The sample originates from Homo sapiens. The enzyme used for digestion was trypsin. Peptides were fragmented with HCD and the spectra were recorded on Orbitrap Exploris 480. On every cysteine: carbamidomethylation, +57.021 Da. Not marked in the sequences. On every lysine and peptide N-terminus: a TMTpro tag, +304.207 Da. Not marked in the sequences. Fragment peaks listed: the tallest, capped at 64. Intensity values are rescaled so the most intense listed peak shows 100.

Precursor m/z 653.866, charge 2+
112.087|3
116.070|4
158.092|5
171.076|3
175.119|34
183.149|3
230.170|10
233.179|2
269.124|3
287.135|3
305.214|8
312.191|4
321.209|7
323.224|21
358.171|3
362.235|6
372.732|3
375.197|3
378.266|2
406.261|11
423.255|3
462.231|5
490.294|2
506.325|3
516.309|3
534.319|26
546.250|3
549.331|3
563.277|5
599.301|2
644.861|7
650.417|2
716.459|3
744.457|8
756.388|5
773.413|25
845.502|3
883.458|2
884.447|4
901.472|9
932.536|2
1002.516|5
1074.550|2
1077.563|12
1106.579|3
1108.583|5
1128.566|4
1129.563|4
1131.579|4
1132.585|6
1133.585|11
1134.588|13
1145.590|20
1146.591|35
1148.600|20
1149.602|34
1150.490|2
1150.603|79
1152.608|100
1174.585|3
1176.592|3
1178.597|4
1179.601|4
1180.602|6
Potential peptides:
* TQPITSAER (near certain)
Modified residues: only the fixed ones | Formula: C49[13C]7H96N14[15N]2O19 | Monoisotopic mass: 1305.7213 Da | Share of listed intensity explained: 29% | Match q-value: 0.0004 | Taxon: Homo sapiens | Observed mass: 1305.717 Da | Residues whose order the peaks leave open: P3-I4, A7-E8
Ions assigned:
112.087|3 "imm. R-NH3"
116.070|4 "?"
158.092|5 "y_1-NH3"
171.076|3 "?"
175.119|34 "y_1"
183.149|3 "?"
230.170|10 "?"
233.179|2 "?"
269.124|3 "?"
287.135|3 "y_2-NH3"
305.214|8 "intact tag"
312.191|4 "PIT internal"
321.209|7 "?"
323.224|21 "?"
358.171|3 "y_3-NH3"
362.235|6 "?"
372.732|3 "?"
375.197|3 "y_3"
378.266|2 "a_1"
406.261|11 "b_1"
423.255|3 "?"
462.231|5 "y_4"
490.294|2 "?"
506.325|3 "a_2"
516.309|3 "b_2-H2O"
534.319|26 "b_2"
546.250|3 "y_5-NH3"
549.331|3 "?"
563.277|5 "y_5"
599.301|2 "PITSAE internal"
644.861|7 "precursor-H2O^2+"
650.417|2 "?"
716.459|3 "a_4"
744.457|8 "b_4"
756.388|5 "y_7-NH3"
773.413|25 "y_7"
845.502|3 "b_5"
883.458|2 "y_8-H2O"
884.447|4 "y_8-NH3"
901.472|9 "y_8"
932.536|2 "b_6"
1002.516|5 "?"
1074.550|2 "?"
1077.563|12 "?"
1106.579|3 "?"
1108.583|5 "?"
1128.566|4 "?"
1129.563|4 "?"
1131.579|4 "?"
1132.585|6 "?"
1133.585|11 "?"
1134.588|13 "?"
1145.590|20 "?"
1146.591|35 "?"
1148.600|20 "?"
1149.602|34 "?"
1150.490|2 "?"
1150.603|79 "?"
1152.608|100 "?"
1174.585|3 "?"
1176.592|3 "?"
1178.597|4 "?"
1179.601|4 "?"
1180.602|6 "?"